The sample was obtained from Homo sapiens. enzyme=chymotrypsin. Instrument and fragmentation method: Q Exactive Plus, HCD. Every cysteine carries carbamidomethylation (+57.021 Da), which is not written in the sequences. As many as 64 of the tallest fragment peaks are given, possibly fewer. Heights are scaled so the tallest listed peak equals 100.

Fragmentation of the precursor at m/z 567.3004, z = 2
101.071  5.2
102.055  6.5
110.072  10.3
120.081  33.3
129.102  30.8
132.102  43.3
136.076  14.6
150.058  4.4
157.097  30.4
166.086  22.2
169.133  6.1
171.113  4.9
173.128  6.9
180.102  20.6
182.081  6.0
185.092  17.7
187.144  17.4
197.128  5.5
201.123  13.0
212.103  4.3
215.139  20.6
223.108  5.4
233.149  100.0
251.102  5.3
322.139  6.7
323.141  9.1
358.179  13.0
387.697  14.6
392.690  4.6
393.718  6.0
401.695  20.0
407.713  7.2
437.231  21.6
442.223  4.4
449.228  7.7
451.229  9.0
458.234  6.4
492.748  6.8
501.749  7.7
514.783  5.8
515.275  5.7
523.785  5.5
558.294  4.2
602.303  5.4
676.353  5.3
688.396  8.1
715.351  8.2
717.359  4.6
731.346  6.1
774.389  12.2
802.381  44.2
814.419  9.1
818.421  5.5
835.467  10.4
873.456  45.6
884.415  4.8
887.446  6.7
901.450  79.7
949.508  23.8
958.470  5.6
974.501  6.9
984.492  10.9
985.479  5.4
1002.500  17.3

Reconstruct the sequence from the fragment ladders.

In neutral form, the 2+ precursor at m/z 567.3004 has a mass of 1132.586 Da.

We read the y series from the C-terminus, starting from water plus a proton (19.018):
y1 132.102: +113.084 = L/I
y2 233.149: +101.047 = T
y ion 688.396: +455.247 = a gap of unknown composition
y ion 835.467: +147.071 = F
y ion 949.508: +114.041 = N
Subtracting the last y ion from MH+: 184.09 = possibly P + S (order not shown)

b series | from N-terminus | start H+ (1.007):
b2 185.092: +184.085 = possibly P + S (order not shown)
b ion 602.303: +417.211 = a gap of unknown composition
b ion 731.346: +129.043 = E
b ion 802.381: +71.035 = A
b ion 901.450: +99.069 = V
b ion 1002.500: +101.050 = T
From the last b ion up to MH+ less water: 113.08 = L/I

The complement of y 688.396 lies 156.10 from b 602.303: R

What the steps support is [gap 184.085]NFREAVTL; they leave the rest open. L is written for L/I.

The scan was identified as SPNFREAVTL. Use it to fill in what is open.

- SP: calculated 184.085, observed 184.085
Calculated mass 1132.588 Da; observed 1132.586 Da.

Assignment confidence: 99%
Ions assigned: 102.055 -> imm. E, 120.081 -> imm. F, 132.102 -> y1, 157.097 -> a2, 171.113 -> internal AV, 173.128 -> internal VT-CO, 185.092 -> b2, 201.123 -> internal VT, 212.103 -> internal PN, 215.139 -> y2-H2O, 233.149 -> y2, 392.690 -> b7-H2O^2, 401.695 -> b7^2, 442.223 -> b8-H2O^2, 451.229 -> b8^2, 492.748 -> b9-H2O^2, 501.749 -> b9^2, 514.783 -> y9-H2O^2, 515.275 -> y9-NH3^2, 523.785 -> y9^2, 558.294 -> prec-H2O^2, 602.303 -> b5, 688.396 -> y6, 715.351 -> internal PNFREA, 731.346 -> b6, 774.389 -> a7, 802.381 -> b7, 835.467 -> y7, 873.456 -> a8, 901.450 -> b8, 949.508 -> y8, 974.501 -> a9, 984.492 -> b9-H2O, 985.479 -> b9-NH3, 1002.500 -> b9